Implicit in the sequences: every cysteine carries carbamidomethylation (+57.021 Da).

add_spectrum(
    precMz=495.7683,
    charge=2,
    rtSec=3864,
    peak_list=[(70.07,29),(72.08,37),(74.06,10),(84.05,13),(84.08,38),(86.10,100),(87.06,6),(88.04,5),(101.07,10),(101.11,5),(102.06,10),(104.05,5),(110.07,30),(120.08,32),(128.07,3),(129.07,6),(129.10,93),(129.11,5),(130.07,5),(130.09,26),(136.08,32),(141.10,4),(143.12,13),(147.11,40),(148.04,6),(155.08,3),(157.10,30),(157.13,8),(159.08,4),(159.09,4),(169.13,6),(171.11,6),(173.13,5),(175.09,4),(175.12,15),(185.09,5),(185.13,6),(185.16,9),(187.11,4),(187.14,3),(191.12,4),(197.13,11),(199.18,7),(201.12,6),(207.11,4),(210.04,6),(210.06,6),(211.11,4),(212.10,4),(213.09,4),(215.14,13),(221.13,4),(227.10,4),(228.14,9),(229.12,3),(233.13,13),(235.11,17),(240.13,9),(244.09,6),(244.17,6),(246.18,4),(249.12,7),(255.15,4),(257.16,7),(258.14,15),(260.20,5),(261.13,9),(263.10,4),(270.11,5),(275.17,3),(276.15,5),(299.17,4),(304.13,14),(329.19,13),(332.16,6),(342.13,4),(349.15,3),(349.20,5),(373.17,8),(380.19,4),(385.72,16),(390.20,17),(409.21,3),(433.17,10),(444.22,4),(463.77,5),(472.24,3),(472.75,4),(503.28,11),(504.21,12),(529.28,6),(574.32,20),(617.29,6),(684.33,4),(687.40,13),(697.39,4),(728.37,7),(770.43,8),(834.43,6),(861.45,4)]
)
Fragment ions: y1 +K = 147.11 | y2 +E = 276.15 | y3 +N = 390.20 | y4 +L = 503.28 | y5 +A = 574.32 | y6 +L = 687.40 | y7 +M[Oxidation] = 834.43 | b2 +GV = 157.10 | b3 +M[Oxidation] = 304.13 | y1-NH3 = 130.09 | y2-H2O = 258.14 | y3-NH3 = 373.17 | y7-NH3^2 = 409.21 | b3-CH4SO = 240.13 | a2 = 129.10 | p-CH4SO^2 = 463.77 | internal LA-CO = 157.13 | internal LA = 185.13 | internal LN = 228.14 | internal M[Oxidation]L-CO = 233.13 | internal NE = 244.09 | internal M[Oxidation]L = 261.13 | internal ALN = 299.17 | internal M[Oxidation]LA = 332.16 | immonium V = 72.08 | immonium E-H2O = 84.05 | immonium K-NH3 = 84.08 | immonium L/I = 86.10 | immonium N = 87.06 | immonium K = 101.11 | immonium E = 102.06 | immonium M = 104.05
Potential peptides:
* GVM[Oxidation]LALNEK	near certain, 99%
Mods: oxidation on M3; Molecular formula: C42H75N11O14S; Bonds covered: 7 of 8; Organism: Caenorhabditis elegans

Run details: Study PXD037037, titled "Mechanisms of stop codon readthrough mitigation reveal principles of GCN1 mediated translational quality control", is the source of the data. Organisms in this study: Caenorhabditis elegans and Homo sapiens. The enzyme used for digestion was trypsin. MS instrument: Q Exactive HF | fragmentation: HCD.